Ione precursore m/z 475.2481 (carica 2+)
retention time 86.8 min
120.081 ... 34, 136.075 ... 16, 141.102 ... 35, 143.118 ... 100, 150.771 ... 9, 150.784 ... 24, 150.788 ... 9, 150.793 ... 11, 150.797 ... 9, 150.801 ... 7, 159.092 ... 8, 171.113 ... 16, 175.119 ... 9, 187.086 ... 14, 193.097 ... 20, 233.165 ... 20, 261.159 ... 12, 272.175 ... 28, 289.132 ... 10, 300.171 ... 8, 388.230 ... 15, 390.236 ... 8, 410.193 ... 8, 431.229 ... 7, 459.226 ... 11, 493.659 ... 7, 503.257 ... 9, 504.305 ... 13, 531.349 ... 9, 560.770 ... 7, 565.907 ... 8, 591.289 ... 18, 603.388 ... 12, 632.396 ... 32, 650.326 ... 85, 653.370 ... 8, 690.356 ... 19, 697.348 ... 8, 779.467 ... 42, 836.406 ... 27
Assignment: LWFDNVR [fair]; IWFDNVR [speculative]
I/L variants: identical fragment masses.
Annotated peaks for the leading candidate: y1 +R = 175.119 | y3 +NV = 388.230 | y4 +D = 503.257 | y5 +F = 650.326 | y6 +W = 836.406 | b2 +LW = 300.171 | y6-NH3++ = 410.193 | a2 = 272.175 | F immonium = 120.081 | W immonium = 159.092

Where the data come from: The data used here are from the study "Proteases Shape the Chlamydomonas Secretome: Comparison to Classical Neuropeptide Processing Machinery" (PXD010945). Origin (species): Chlamydomonas reinhardtii. Conditions of this sample: material: soluble secretome of mating gametes; extract: SDS-PAGE gel slice, tryptic digest. Proteolytic enzyme: trypsin. Instrument = Orbitrap Fusion.